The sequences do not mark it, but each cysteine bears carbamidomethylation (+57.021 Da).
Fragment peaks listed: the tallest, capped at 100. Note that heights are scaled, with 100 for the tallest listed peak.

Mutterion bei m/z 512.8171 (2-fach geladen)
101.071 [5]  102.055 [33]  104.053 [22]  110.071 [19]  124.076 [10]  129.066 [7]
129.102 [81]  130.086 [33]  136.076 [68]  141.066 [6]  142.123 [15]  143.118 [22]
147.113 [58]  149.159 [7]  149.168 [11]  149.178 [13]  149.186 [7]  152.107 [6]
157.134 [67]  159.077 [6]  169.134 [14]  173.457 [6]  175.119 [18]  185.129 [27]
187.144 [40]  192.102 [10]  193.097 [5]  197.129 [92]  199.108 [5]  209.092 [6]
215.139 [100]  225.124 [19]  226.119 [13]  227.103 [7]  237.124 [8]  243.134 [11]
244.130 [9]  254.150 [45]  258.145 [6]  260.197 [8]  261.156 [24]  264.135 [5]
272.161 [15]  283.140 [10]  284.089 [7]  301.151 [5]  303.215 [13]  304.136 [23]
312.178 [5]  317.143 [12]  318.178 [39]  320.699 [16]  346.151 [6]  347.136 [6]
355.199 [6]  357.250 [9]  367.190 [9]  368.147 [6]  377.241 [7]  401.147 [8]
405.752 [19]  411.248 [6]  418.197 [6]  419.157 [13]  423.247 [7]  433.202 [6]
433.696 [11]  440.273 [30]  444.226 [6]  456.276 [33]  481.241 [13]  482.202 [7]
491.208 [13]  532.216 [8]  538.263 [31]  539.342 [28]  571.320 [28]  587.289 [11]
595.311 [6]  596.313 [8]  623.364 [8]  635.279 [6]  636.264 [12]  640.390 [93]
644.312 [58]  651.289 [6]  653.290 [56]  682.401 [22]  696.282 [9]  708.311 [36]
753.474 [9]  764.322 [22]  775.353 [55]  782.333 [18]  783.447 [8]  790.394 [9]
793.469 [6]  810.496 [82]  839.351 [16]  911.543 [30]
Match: LTGITVHRK, confident, 99%
Modified residues: none | Share of listed intensity explained: 43% | Backbone bonds with an ion: 8 of 8 | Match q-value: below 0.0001 | From protein: RelA/SpoT family protein (relA, D5RBD6) | Order not shown by the fragments: none
Peak annotations: 215.139: b2, 640.390: y5, 197.129: b2-H2O, 810.496: y7, 129.102: y1-H2O, 147.113: y1, 254.150: b3-H2O, 187.144: a2, 130.086: y1-NH3, 456.276: y8^2, 911.543: y8, 440.273: y3, 539.342: y4, 405.752: y7^2, 110.071: imm(H), 320.699: y5^2, 272.161: b3, 303.215: y2, 753.474: y6, 623.364: y5-NH3, 423.247: y3-NH3, 377.241: y6^2, 793.469: y7-NH3

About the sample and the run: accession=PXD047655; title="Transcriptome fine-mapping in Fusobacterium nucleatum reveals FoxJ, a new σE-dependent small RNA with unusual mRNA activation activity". The sample under study is from Fusobacterium nucleatum subsp. nucleatum ATCC 23726. Sample details: strain: ATCC 23726; material: cells; genome: NZ_CP028109.1. The proteins were cleaved with trypsin. The peptide ions were fragmented by HCD; the mass spectrometer was Orbitrap Fusion.